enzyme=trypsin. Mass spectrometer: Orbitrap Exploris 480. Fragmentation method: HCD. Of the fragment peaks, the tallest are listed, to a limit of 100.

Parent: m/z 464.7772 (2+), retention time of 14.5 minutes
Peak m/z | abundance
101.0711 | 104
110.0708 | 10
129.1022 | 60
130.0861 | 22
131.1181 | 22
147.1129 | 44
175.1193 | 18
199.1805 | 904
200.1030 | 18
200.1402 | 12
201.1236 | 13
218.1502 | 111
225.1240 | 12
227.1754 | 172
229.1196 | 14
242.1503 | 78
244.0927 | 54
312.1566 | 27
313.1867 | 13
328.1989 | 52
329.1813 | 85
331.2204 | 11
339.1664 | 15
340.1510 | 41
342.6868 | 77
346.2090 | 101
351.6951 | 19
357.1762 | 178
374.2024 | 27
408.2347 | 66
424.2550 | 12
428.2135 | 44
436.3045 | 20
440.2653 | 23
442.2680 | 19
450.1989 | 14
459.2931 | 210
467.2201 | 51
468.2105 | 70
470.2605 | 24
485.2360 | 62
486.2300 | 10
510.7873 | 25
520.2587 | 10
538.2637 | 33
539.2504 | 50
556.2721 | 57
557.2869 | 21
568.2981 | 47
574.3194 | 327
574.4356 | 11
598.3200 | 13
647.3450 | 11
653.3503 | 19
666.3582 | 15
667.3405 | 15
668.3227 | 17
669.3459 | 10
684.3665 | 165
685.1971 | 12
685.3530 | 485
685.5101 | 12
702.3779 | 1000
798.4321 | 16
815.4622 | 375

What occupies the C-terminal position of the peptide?
Lysine, written K.

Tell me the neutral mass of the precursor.
It is 927.540 Da, since (m/z − 1.00728) × 2 gives that value.

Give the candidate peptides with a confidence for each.
IIQDLQAK (confident)

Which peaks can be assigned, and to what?
m/z 101.07: imm(Q)
m/z 129.10: y1-H2O
m/z 130.09: y1-NH3
m/z 147.11: y1
m/z 199.18: a2
m/z 200.10: int(QA)
m/z 200.14: y2-H2O
m/z 201.12: y2-NH3
m/z 218.15: y2
m/z 227.18: b2
m/z 229.12: int(DL)
m/z 242.15: int(IQ)
m/z 244.09: int(QD)
m/z 313.19: int(LQA)
m/z 328.20: y3-H2O
m/z 329.18: y3-NH3
m/z 342.69: y6-H2O^2+
m/z 346.21: y3
m/z 351.70: y6^2+
m/z 357.18: int(IQD)
m/z 408.23: y7^2+
m/z 428.21: int(DLQA)
m/z 442.27: y4-NH3
m/z 459.29: y4
m/z 470.26: b4
m/z 485.24: int(QDLQ)
m/z 574.32: y5
m/z 684.37: y6-H2O
m/z 685.35: y6-NH3
m/z 702.38: y6
m/z 798.43: y7-NH3
m/z 815.46: y7

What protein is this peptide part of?
Cell division protein FtsA (Amuc_1101, B2UR42), residues 528 to 535.

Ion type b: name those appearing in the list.
b2 and b4.